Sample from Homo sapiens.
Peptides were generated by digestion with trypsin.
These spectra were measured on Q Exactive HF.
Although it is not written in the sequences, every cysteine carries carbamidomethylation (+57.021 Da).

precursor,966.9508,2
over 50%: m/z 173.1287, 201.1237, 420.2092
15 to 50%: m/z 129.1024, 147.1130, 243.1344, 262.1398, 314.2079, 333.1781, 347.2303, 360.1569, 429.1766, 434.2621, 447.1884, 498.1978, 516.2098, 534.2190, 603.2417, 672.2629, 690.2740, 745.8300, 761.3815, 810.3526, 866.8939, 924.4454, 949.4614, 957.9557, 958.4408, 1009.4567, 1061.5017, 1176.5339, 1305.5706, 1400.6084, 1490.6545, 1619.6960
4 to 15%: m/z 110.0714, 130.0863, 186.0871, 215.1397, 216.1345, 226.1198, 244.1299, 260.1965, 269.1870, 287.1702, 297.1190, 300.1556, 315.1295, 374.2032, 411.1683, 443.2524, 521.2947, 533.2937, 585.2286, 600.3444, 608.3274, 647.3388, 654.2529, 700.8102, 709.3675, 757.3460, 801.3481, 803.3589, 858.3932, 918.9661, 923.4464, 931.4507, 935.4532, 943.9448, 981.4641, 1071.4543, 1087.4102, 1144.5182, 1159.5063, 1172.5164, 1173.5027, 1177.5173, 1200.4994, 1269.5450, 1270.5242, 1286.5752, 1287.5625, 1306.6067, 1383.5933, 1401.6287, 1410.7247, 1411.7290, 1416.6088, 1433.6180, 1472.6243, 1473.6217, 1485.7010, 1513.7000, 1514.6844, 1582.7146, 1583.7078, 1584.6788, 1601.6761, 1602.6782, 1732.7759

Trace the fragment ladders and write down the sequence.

The precursor, m/z 966.9508 with charge state 2+, has neutral mass 1931.887 Da.

y series, C-terminal end first, starting from the mass of water plus a proton (19.018):
y1 147.1130: +128.0952 = K
y2 262.1398: +115.0268 = a gap consistent with D
y3 333.1781: +71.0383 = A
y4 420.2092: +87.0311 = S
y5 533.2937: +113.0845 = L/I
y6 647.3388: +114.0451 = N
y7 761.3815: +114.0427 = N
y8 924.4454: +163.0639 = Y
y9 1061.5017: +137.0563 = H
y10 1176.5339: +115.0322 = D
y11 1305.5706: +129.0367 = E
y12 1433.6180: +128.0474 = Q
y13 1490.6545: +57.0365 = G
y14 1619.6960: +129.0415 = E
y15 1732.7759: +113.0799 = L/I
Subtract the last y ion from the whole peptide (MH+): 200.12 = possibly L/I + S, or T + V (order not shown)

The b series goes from the N-terminus, and its starting value is a proton (1.007):
b2 201.1237: +200.1164 = possibly L/I + S, or T + V (order not shown)
b3 314.2079: +113.0842 = L/I
b4 443.2524: +129.0445 = E
b ion 1009.4567: +566.2043 = a gap (residues unknown)
b ion 1172.5164: +163.0597 = Y
b ion 1286.5752: +114.0588 = N
b ion 1400.6084: +114.0332 = N
b ion 1513.7000: +113.0916 = L/I

Reading, N- to C-terminus: [200.1164]LEGQEDHYNNLSA[115.0268]K (unresolved stretches are given as masses). Any L could be I.

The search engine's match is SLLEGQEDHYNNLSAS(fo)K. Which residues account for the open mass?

200.1164 Da is SL, whose residues add up to 200.116.
115.0268 Da is S(fo), whose residues add up to 115.027.
Total: 1931.886 Da calculated, 1931.887 Da from the precursor.

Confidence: 90%
Explained peaks:
147.1130,y1 +K
262.1398,y2 +S(fo)
333.1781,y3 +A
420.2092,y4 +S
533.2937,y5 +L
647.3388,y6 +N
761.3815,y7 +N
924.4454,y8 +Y
1061.5017,y9 +H
1176.5339,y10 +D
1305.5706,y11 +E
1433.6180,y12 +Q
1490.6545,y13 +G
745.8300,y13^2+
1619.6960,y14 +E
810.3526,y14^2+
1732.7759,y15 +L
866.8939,y15^2+
923.4464,y16^2+ +L
201.1237,b2 +SL
314.2079,b3 +L
443.2524,b4 +E
1009.4567,b9
1172.5164,b10 +Y
1286.5752,b11 +N
1400.6084,b12 +N
700.8102,b12^2+
1513.7000,b13 +L
757.3460,b13^2+
129.1024,y1-18
130.0863,y1-17
244.1299,y2-18
1159.5063,y10-17
1287.5625,y11-18
1416.6088,y12-17
1472.6243,y13-18
1473.6217,y13-17
1601.6761,y14-18
1602.6782,y14-17
801.3481,y14-18^2+
1269.5450,b11-17
1383.5933,b12-17
1582.7146,b14-18
1583.7078,b14-17
173.1287,a2
981.4641,a9
1485.7010,a13
957.9557,prec-18^2+
958.4408,prec-17^2+
186.0871,internal GQ
215.1397,internal LE-28
243.1344,internal LE
297.1190,internal EGQ-18
300.1556,internal LEG
315.1295,internal EGQ
110.0714,immonium H